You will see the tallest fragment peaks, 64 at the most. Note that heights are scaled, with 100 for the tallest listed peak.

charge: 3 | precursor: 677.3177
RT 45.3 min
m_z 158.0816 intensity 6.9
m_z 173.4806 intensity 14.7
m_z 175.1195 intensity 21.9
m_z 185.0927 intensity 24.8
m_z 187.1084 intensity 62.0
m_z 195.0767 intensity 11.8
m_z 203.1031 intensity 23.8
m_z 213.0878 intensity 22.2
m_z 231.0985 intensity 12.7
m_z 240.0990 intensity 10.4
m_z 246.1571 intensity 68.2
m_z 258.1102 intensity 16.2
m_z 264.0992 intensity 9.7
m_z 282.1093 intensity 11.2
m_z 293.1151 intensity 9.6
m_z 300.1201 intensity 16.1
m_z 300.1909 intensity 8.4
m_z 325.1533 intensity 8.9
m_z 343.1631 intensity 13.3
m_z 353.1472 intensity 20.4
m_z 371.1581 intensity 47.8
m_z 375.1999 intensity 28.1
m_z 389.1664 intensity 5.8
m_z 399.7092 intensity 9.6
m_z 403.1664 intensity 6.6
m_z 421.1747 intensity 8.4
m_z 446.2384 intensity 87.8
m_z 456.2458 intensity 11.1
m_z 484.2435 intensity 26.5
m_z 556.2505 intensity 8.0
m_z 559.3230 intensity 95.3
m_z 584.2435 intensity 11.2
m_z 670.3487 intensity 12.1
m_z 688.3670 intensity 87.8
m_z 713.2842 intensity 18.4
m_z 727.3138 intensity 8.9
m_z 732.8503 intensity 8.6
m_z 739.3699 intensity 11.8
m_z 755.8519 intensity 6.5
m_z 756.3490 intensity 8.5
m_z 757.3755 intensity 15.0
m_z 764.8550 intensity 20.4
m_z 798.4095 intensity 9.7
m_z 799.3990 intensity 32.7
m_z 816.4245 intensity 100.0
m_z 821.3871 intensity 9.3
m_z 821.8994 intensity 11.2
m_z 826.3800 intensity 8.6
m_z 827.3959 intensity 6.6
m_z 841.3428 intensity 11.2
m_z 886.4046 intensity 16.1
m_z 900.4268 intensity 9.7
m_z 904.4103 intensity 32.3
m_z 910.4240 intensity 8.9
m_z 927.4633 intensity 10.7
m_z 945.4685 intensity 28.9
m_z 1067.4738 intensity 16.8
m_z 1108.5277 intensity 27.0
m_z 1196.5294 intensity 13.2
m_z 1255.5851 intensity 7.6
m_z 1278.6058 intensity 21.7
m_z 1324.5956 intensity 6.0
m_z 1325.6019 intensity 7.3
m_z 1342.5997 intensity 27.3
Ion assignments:
y1 +R	175.1195
y2 +A	246.1571
y3 +E	375.1999
y4 +A	446.2384
y5 +L	559.3230
y6 +E	688.3670
y7 +Q	816.4245
y8 +E	945.4685
y9 +Y	1108.5277
y12++ +K(+58.01)SM(+15.99)	764.8550
y15++ +SAI	900.4268
b2 +ET	231.0985
b4 +SA	389.1664
b11	1342.5997
y7-H2O	798.4095
y7-NH3	799.3990
y7-H2O++	399.7092
y8-H2O	927.4633
y11-CH4SO	1278.6058
y12-CH4SO++	732.8503
y12-H2O++	755.8519
y12-NH3++	756.3490
b2-H2O	213.0878
b3-H2O	300.1201
b4-H2O	371.1581
b5-H2O	484.2435
b6-H2O	670.3487
b7-H2O	757.3755
b8-H2O	904.4103
b9-H2O	1067.4738
b10-H2O	1196.5294
b12-H2O++	727.3138
a2	203.1031
internal EQ-H2O	240.0990
internal EQ	258.1102
internal YE	293.1151
internal IK(+58.01)	300.1909
internal K(+58.01)SM(+15.99)-H2O	403.1664
internal K(+58.01)SM(+15.99)	421.1747
internal K(+58.01)SM(+15.99)Y	584.2435
Top hit: ETSAIK(+58.01)SM(+15.99)YEQELAEAR (medium, 75%)
Measured neutral mass: 2028.931 Da

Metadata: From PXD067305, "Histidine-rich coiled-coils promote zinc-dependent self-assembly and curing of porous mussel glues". The sample was prepared from Mytilus edulis. Proteins were proteolysed with trypsin. Recorded on Orbitrap Fusion.